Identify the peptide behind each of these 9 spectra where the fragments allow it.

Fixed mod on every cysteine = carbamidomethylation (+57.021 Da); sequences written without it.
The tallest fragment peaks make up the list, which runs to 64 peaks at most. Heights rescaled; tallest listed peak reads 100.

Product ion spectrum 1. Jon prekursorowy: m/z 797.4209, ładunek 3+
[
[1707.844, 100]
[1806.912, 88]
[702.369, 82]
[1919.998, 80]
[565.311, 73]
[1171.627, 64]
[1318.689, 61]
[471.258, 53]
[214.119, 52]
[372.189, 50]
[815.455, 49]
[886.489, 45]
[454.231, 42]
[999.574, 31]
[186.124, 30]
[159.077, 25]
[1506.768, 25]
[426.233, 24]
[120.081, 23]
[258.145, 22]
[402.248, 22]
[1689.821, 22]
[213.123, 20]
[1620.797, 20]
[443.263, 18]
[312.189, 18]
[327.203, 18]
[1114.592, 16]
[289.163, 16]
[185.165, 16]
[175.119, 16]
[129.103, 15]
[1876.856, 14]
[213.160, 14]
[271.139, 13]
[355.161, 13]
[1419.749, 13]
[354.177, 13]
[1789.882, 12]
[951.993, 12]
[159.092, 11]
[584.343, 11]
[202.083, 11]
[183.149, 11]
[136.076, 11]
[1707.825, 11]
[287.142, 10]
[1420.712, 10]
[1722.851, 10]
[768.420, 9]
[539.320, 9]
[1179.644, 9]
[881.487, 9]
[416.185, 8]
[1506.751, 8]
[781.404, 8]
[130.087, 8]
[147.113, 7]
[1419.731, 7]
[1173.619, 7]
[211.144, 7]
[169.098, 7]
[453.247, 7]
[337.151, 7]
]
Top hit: TGVNVIVSNSTFGDLALHYLNR 0.99
Elemental formula: C106H168N30O33
Bond coverage: 20 of 21
Peak labels: [(175.12, "y1"), (289.16, "y2"), (402.25, "y3"), (565.31, "y4"), (702.37, "y5"), (815.46, "y6"), (886.49, "y7"), (999.57, "y8"), (1114.59, "y9"), (1171.63, "y10"), (1318.69, "y11"), (1419.73, "y12"), (1506.77, "y13"), (1620.80, "y14"), (1707.84, "y15"), (1806.91, "y16"), (1920.00, "y17"), (159.08, "b2"), (258.15, "b3"), (372.19, "b4"), (471.26, "b5"), (584.34, "b6"), (1689.82, "y15-H2O"), (1789.88, "y16-NH3"), (951.99, "y17-NH3^2+"), (354.18, "b4-H2O"), (355.16, "b4-NH3"), (453.25, "b5-H2O"), (454.23, "b5-NH3"), (443.26, "a5"), (185.17, "int(VI-CO)"), (186.12, "int(VN-CO)"), (202.08, "int(SN)"), (213.16, "int(VI)"), (214.12, "int(VN)"), (271.14, "int(GVN)"), (327.20, "int(NVI)"), (120.08, "F immonium"), (136.08, "Y immonium")]

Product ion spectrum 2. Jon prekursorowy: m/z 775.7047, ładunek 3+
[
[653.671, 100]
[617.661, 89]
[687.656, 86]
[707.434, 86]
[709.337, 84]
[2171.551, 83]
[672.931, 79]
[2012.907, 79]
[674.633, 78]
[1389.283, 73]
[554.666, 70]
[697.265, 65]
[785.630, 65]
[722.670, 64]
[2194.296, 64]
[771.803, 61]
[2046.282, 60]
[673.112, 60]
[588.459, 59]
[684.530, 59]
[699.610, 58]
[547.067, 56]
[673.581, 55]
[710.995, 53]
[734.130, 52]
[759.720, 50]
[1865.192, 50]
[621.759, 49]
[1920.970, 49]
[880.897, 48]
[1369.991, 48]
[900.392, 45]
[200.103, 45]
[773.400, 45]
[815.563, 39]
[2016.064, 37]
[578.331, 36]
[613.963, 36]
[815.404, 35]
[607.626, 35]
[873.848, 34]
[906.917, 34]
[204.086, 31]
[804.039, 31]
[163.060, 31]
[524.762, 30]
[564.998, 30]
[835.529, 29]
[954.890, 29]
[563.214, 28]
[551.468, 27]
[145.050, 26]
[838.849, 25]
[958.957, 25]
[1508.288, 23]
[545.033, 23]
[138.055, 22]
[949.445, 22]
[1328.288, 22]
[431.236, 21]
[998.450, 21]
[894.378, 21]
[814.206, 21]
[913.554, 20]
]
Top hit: GAALDADRGGQGGQQQQQQQQR 0.60
Peak labels: [(431.24, "y3"), (815.40, "y6"), (949.45, "y17^2+"), (2012.91, "y18"), (709.34, "y19^3+"), (200.10, "b3"), (998.45, "y18-NH3^2+")]

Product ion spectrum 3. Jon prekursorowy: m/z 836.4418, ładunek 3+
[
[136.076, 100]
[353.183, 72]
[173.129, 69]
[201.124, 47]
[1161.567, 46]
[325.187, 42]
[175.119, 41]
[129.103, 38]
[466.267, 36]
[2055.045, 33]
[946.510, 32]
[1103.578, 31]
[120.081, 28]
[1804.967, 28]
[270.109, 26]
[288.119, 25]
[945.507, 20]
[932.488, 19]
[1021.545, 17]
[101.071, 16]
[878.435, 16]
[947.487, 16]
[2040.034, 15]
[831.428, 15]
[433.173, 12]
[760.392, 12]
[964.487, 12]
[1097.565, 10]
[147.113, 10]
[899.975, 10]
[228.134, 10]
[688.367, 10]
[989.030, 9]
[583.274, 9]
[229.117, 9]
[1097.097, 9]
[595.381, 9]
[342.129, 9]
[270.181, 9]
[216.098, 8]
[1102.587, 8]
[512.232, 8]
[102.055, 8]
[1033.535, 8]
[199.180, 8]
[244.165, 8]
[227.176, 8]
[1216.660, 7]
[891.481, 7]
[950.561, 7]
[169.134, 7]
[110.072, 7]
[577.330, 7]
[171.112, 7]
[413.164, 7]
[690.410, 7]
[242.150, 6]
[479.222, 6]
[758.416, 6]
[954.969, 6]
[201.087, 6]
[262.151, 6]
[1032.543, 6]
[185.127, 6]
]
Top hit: SINPDEAVAYGAAVQAFILTGGKSK 0.90
Elemental formula: C112H179N29O36
Bond coverage: 6 of 24
Peak labels: [(147.11, "y1"), (577.33, "y6"), (690.41, "y7"), (950.56, "y9"), (1097.10, "y22^2+"), (201.12, "b2"), (129.10, "y1-H2O"), (173.13, "a2"), (216.10, "int(TGG)"), (242.15, "int(AVA)"), (325.19, "int(INP)"), (342.13, "int(PDE)"), (413.16, "int(PDEA)"), (512.23, "int(PDEAV)"), (583.27, "int(PDEAVA)"), (101.07, "Q immonium"), (102.06, "E immonium"), (120.08, "F immonium"), (136.08, "Y immonium")]

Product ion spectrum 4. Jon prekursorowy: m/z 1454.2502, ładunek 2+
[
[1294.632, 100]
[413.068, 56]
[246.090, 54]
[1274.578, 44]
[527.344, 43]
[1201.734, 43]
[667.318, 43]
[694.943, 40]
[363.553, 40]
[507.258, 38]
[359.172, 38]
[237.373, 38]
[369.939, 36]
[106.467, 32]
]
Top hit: NMITGTSQADAAILIIASAQGEFEAGISK 0.60
Peak labels: [(1294.63, "y13"), (246.09, "b2"), (359.17, "b3")]

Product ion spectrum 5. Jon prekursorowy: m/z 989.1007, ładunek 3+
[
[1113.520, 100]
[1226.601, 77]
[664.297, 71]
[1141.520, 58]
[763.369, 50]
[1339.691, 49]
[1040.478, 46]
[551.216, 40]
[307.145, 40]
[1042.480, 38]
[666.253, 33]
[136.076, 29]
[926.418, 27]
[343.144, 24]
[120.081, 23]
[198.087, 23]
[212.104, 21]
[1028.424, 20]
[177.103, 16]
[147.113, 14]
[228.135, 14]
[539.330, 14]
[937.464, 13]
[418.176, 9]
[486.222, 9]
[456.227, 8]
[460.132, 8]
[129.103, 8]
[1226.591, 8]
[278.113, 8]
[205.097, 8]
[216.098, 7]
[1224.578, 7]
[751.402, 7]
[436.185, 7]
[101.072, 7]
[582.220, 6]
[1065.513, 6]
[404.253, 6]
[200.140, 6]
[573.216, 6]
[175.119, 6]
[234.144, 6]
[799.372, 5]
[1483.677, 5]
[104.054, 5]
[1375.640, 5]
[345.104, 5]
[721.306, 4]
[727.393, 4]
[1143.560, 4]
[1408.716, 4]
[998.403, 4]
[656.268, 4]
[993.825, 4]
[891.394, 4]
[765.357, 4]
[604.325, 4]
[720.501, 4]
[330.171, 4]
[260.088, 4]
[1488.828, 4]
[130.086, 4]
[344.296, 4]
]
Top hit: GFSGDGYPNMLLDDGGDLTNYVLDECK 0.90
Elemental formula: C127H189N31O47S2
Bond coverage: 11 of 26
Peak labels: [(147.11, "y1"), (307.15, "y2"), (436.19, "y3"), (551.22, "y4"), (664.30, "y5"), (763.37, "y6"), (926.42, "y7"), (1040.48, "y8"), (1141.52, "y9"), (1483.68, "y13"), (205.10, "b2"), (129.10, "y1-H2O"), (130.09, "y1-NH3"), (418.18, "y3-H2O"), (666.25, "b7-H2O"), (177.10, "a2"), (198.09, "int(TN-H2O)"), (212.10, "int(PN)"), (216.10, "int(TN)"), (260.09, "int(SGD)"), (278.11, "int(NY)"), (343.14, "int(PNM)"), (345.10, "int(DDGG)"), (456.23, "int(PNML)"), (104.05, "M immonium"), (120.08, "F immonium"), (136.08, "Y immonium")]

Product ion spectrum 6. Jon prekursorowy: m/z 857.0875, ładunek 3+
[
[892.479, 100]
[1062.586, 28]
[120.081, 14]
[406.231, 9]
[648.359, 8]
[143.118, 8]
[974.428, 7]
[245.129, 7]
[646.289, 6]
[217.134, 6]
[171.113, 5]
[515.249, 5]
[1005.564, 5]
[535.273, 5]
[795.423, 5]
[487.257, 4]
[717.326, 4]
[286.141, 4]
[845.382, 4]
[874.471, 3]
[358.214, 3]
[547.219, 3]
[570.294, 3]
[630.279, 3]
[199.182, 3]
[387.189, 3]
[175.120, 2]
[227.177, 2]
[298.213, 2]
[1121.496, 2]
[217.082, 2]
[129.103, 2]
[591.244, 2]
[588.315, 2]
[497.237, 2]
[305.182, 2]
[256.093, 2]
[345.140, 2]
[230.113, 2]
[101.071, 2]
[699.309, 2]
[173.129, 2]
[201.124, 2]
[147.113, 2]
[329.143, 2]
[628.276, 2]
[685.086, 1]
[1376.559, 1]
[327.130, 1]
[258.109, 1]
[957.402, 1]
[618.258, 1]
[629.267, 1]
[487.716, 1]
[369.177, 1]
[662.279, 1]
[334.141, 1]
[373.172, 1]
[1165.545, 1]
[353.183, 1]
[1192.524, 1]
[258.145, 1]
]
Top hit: AVDTQMAQEFADSLGIPFLETSAK 0.99
Elemental formula: C113H177N27O39S
Bond coverage: 19 of 23
Peak labels: [(147.11, "y1"), (305.18, "y3"), (406.23, "y4"), (535.27, "y5"), (648.36, "y6"), (795.42, "y7"), (892.48, "y8"), (1005.56, "y9"), (1062.59, "y10"), (171.11, "b2"), (286.14, "b3"), (387.19, "b4"), (515.25, "b5"), (646.29, "b6"), (717.33, "b7"), (845.38, "b8"), (974.43, "b9"), (1121.50, "b10"), (1192.52, "b11"), (129.10, "y1-H2O"), (201.12, "y2-NH3"), (874.47, "y8-H2O"), (369.18, "b4-H2O"), (497.24, "b5-H2O"), (628.28, "b6-H2O"), (629.27, "b6-NH3"), (699.31, "b7-H2O"), (957.40, "b9-NH3"), (143.12, "a2"), (258.15, "a3"), (217.08, "int(DT)"), (217.13, "int(PF-CO)"), (230.11, "int(TQ)"), (245.13, "int(PF)"), (258.11, "int(QE)"), (327.13, "int(DTQ-H2O)"), (334.14, "int(FAD)"), (345.14, "int(DTQ)"), (358.21, "int(IPF)"), (373.17, "int(DSLG)"), (487.26, "int(PFLE)"), (101.07, "Q immonium"), (120.08, "F immonium")]

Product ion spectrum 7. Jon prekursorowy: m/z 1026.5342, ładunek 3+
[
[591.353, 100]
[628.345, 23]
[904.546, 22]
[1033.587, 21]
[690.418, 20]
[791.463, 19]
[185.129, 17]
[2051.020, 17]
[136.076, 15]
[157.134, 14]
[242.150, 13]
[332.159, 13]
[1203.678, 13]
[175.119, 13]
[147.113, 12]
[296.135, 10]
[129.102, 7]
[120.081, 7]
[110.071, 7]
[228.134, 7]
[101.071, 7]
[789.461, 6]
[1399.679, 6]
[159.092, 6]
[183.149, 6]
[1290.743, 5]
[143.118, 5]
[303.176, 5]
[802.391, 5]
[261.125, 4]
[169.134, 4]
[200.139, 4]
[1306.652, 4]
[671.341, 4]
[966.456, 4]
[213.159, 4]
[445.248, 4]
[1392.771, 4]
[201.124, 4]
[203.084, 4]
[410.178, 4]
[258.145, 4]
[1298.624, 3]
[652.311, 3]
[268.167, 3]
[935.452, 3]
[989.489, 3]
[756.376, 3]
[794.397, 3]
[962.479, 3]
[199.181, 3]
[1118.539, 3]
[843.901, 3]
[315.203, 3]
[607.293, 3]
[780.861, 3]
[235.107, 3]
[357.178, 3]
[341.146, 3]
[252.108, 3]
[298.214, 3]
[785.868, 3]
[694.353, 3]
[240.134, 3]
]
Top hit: ALLQDSPLHTTM[Oxidation]QYATSGLELTVPYALK 0.90
Elemental formula: C138H221N33O44S
Bond coverage: 12 of 27
Peak labels: [(147.11, "y1"), (591.35, "y5"), (690.42, "y6"), (791.46, "y7"), (904.55, "y8"), (1033.59, "y9"), (1203.68, "y11"), (1290.74, "y12"), (185.13, "b2"), (298.21, "b3"), (843.90, "b15^2+"), (966.46, "b18^2+"), (129.10, "y1-H2O"), (1306.65, "b12-H2O"), (157.13, "a2"), (201.12, "int(TV)"), (235.11, "int(YA)"), (240.13, "int(SGL-H2O)"), (242.15, "int(LQ)"), (258.15, "int(SGL)"), (332.16, "int(PYA)"), (357.18, "int(LQD)"), (101.07, "Q immonium"), (110.07, "H immonium"), (136.08, "Y immonium")]

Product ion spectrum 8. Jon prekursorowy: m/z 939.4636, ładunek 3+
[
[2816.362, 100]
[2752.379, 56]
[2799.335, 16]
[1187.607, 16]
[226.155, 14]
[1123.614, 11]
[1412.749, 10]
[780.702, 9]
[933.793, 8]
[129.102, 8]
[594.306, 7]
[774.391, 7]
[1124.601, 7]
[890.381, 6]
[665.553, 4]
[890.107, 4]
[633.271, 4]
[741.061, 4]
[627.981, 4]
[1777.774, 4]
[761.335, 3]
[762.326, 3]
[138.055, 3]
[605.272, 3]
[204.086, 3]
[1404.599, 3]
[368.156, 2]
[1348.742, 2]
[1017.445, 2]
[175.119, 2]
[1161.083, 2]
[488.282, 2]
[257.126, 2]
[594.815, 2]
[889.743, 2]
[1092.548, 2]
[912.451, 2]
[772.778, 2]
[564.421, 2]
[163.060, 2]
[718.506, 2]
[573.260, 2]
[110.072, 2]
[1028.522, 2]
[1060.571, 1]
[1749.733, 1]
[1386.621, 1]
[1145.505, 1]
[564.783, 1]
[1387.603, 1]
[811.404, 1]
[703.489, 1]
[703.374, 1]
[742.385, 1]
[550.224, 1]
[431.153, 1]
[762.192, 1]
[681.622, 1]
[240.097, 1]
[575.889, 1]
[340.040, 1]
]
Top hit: [Gln->pyro-Glu]-QQQQHQQQQTSAPKPM[Oxidation]LVNEALER 0.90
Elemental formula: C117H190N38O41S
Bond coverage: 11 of 23
Peak labels: [(175.12, "y1"), (488.28, "y4"), (1187.61, "y10"), (594.31, "y10^2+"), (1412.75, "y12"), (1028.52, "y18^2+"), (1092.55, "y19^2+"), (1161.08, "y20^2+"), (240.10, "b2"), (368.16, "b3"), (633.27, "b5"), (761.34, "b6"), (1017.45, "b8"), (1145.51, "b9"), (573.26, "b9^2+"), (1123.61, "y10-CH4SO"), (1386.62, "b12-H2O"), (1387.60, "b12-NH3"), (605.27, "a5"), (933.79, "precursor-NH3^3+"), (2816.36, "precursor"), (110.07, "H immonium")]

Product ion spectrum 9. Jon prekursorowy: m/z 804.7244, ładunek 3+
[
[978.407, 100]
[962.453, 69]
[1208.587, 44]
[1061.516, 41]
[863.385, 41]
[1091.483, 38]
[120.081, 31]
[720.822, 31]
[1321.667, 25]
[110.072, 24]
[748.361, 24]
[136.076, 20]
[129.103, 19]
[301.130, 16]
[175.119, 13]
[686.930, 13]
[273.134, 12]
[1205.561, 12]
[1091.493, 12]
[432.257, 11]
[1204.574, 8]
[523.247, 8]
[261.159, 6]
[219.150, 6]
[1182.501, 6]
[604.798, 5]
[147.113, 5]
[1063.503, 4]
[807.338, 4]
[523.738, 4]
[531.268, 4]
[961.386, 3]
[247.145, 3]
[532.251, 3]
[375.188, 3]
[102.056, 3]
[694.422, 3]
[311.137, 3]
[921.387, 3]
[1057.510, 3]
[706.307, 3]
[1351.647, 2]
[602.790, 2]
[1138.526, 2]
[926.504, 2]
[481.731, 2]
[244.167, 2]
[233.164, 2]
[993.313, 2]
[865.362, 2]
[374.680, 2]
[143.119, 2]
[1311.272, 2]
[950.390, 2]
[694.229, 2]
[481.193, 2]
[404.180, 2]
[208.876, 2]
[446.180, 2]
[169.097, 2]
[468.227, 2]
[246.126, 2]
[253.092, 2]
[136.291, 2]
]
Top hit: HYYQNTNGIIFVVDSNDKER 0.99
Elemental formula: C106H158N30O35
Bond coverage: 12 of 19
Peak labels: [(175.12, "y1"), (432.26, "y3"), (748.36, "y6"), (374.68, "y6^2+"), (863.39, "y7"), (962.45, "y8"), (481.73, "y8^2+"), (1061.52, "y9"), (531.27, "y9^2+"), (1208.59, "y10"), (604.80, "y10^2+"), (1321.67, "y11"), (301.13, "b2"), (807.34, "b6"), (404.18, "b6^2+"), (921.39, "b7"), (978.41, "b8"), (1091.49, "b9"), (1204.57, "b10"), (602.79, "b10^2+"), (1351.65, "b11"), (446.18, "b3-H2O"), (961.39, "b8-NH3"), (481.19, "b8-NH3^2+"), (273.13, "a2"), (1063.50, "a9"), (219.15, "int(FV-CO)"), (233.16, "int(IF-CO)"), (247.15, "int(FV)"), (261.16, "int(IF)"), (102.06, "E immonium"), (110.07, "H immonium"), (120.08, "F immonium"), (136.08, "Y immonium")]

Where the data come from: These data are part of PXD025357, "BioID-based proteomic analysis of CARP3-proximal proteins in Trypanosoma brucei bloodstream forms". The sample was sourced from Trypanosoma brucei. Proteolysis: trypsin. For these measurements the instrument was Q Exactive. Charge deconvolution was applied to those fragments whose charge was readable.